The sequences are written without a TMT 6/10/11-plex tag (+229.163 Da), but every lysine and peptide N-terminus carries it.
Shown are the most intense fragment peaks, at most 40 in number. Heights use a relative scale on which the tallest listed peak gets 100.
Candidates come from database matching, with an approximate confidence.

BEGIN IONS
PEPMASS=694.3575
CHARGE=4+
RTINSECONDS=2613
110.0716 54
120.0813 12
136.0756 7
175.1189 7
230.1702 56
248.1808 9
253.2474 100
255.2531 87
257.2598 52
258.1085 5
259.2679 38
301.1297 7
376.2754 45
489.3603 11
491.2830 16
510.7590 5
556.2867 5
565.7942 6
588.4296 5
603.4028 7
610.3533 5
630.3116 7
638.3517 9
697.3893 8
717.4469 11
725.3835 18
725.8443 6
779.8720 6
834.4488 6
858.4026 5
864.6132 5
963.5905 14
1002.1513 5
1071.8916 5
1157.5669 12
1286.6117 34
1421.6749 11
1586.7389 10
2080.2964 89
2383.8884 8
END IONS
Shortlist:
1) FNFSHGTHEYHQETLNNLK	very high
Modified residues: only the fixed ones; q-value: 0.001; Organism: Pisum sativum; Precursor neutral mass: 2773.401 Da
Ions assigned: 110.0716 [immonium H]; 120.0813 [immonium F]; 136.0756 [immonium Y]; 230.1702 [cleaved tag]; 376.2754 [y1]; 489.3603 [y2]; 491.2830 [b2]; 510.7590 [b7^2]; 603.4028 [y3]; 610.3533 [a3]; 638.3517 [b3]; 697.3893 [a4]; 717.4469 [y4]; 725.3835 [b4]; 1157.5669 [b8]; 1286.6117 [b9]; 1586.7389 [b11]

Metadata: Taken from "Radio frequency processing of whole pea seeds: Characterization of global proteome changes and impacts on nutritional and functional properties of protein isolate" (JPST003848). Sampled organism(s): Lathyrus oleraceus subsp. oleraceus. Sample conditions: material: seed protein isolate. Protease: trypsin. The instrument was Q Exactive.